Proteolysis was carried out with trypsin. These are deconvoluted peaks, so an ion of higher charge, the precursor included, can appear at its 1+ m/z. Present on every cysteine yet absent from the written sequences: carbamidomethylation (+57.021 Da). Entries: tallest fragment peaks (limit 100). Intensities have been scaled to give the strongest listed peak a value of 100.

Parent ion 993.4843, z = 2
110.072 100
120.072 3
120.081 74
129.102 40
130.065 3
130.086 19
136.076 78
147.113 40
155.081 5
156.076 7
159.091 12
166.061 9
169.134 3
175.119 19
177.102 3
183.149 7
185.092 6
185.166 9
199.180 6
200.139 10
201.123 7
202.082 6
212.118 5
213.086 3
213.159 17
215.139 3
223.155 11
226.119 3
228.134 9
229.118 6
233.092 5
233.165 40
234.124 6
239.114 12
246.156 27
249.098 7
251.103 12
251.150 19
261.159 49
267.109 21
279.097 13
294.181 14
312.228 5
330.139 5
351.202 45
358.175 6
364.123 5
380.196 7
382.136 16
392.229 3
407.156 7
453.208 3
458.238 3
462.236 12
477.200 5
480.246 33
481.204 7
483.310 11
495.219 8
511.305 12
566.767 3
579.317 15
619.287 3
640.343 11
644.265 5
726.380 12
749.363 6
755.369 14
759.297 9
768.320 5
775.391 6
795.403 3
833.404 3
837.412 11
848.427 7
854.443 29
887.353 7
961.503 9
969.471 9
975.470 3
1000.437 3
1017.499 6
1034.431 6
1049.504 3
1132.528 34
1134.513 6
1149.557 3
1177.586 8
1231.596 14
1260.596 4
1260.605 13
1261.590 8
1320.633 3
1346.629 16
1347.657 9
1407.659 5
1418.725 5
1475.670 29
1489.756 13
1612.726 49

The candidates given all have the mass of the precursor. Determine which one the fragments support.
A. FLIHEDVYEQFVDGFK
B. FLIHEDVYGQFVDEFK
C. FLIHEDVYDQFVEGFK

Option C. Matched b and y ions by option: 16 for A, 15 for B and 21 for C.

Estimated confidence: 99%
Peaks accounted for: 110.072 = imm. H; 120.081 = imm. F; 129.102 = y1-18; 130.086 = y1-17; 136.076 = imm. Y; 147.113 = y1; 201.123 = internal VE-28; 223.155 = internal IH-28; 229.118 = internal VE; 233.165 = a2; 239.114 = internal HE-28; 249.098 = internal HE-18; 251.103 = internal YD-28; 251.150 = internal IH; 261.159 = b2; 267.109 = internal HE; 279.097 = internal YD; 294.181 = y2; 351.202 = y3; 364.123 = internal HED-18; 380.196 = internal IHE; 382.136 = internal HED; 407.156 = internal YDQ; 462.236 = y4-18; 480.246 = y4; 481.204 = internal HEDV; 483.310 = a4; 495.219 = internal IHED; 511.305 = b4; 566.767 = b9^2+; 579.317 = y5; 640.343 = b5; 726.380 = y6; 755.369 = b6; 837.412 = y7-17; 854.443 = b7; 969.471 = y8; 1017.499 = b8; 1132.528 = b9; 1231.596 = y10; 1260.596 = b10; 1346.629 = y11; 1407.659 = b11; 1475.670 = y12; 1612.726 = y13